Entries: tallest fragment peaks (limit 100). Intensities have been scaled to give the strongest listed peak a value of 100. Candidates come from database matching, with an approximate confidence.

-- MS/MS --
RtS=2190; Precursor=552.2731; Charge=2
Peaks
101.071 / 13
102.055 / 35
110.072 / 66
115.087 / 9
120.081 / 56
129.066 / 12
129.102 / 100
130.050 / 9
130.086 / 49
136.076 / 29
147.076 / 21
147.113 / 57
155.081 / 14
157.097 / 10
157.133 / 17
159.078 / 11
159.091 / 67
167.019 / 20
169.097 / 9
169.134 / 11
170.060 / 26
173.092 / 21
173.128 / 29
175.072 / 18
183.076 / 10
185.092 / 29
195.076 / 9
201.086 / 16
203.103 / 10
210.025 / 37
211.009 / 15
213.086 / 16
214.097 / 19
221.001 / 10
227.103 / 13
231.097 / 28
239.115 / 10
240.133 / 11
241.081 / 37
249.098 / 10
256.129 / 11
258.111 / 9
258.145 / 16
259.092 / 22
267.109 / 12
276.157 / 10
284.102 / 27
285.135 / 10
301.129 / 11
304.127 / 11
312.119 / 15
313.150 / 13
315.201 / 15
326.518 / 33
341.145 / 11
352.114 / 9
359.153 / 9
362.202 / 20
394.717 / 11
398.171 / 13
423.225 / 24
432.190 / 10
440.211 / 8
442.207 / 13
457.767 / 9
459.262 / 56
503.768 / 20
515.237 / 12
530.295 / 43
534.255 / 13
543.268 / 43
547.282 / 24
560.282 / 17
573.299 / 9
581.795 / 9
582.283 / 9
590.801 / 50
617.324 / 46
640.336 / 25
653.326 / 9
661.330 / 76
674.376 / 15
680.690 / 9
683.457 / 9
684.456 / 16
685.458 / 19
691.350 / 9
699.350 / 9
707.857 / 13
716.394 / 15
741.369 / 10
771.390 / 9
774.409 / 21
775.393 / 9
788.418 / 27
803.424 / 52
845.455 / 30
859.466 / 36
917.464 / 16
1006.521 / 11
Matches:
#1 EEAITHFEK, probability 99%
Modified residues: none; Elemental formula: C49H74N12O17; Mass error: +2.0 ppm; Intensity explained: 33%; Bonds covered: 7 of 8; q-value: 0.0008; Source protein: E3 ubiquitin-protein ligase TRIM36 (TRIM36, Q9NQ86); Measured neutral mass: 1102.532 Da
Annotation: y1-H2O 129.102; y5 661.330; immonium H 110.072; y1 147.113; immonium F 120.081; y1-NH3 130.086; precursor-H2O++ 543.268; b2-H2O 241.081; a1 102.055; y7 845.455; a2 231.097; y3 423.225; b2 259.092; y6 774.409; y4 560.282; y2-H2O 258.145; b3-H2O 312.119; y2 276.157

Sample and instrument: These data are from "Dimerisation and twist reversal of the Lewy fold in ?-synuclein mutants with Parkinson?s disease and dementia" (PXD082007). Sample origin: Homo sapiens. The sample: material: brain; extract: sarkosyl-insoluble fraction; clinical group: Parkinson's disease; method: label-free LC-MS/MS, Q Exactive Plus. Protease: trypsin. Dissociation method: HCD.